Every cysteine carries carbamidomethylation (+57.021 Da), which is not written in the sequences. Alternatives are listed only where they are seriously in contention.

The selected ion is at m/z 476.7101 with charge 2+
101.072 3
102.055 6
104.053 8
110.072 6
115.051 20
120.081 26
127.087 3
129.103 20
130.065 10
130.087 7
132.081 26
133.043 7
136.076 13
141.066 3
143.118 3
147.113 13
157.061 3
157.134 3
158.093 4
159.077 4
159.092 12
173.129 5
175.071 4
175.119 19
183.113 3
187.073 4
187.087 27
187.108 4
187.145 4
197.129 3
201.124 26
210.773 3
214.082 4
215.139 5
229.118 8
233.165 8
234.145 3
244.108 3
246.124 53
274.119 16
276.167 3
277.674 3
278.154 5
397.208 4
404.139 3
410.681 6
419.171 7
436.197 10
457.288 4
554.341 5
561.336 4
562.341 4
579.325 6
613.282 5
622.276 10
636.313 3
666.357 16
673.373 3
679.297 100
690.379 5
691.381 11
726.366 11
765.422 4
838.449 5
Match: SWGWCTR, secure
Mods: only the fixed ones
Theoretical neutral mass: 951.4021 Da
Intensity explained: 38%
Backbone bonds with an ion: 5 of 6
Neutral mass: 951.406 Da
Matched peaks: [(133.043, "immonium C(cam)"), (158.093, "y1-NH3"), (159.092, "immonium W"), (175.119, "y1"), (246.124, "a2"), (274.119, "b2"), (276.167, "y2"), (404.139, "internal GWC"), (419.171, "y3-NH3"), (436.197, "y3"), (622.276, "y4"), (679.297, "y5")]

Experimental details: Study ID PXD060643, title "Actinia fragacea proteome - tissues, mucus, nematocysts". The origin of the sample is Actinia fragacea. The sample: extract: SDT buffer protein extract, trypsin digest. Proteins were cut into peptides with trypsin. The peptide ions were fragmented by HCD; the mass spectrometer was Q Exactive HF.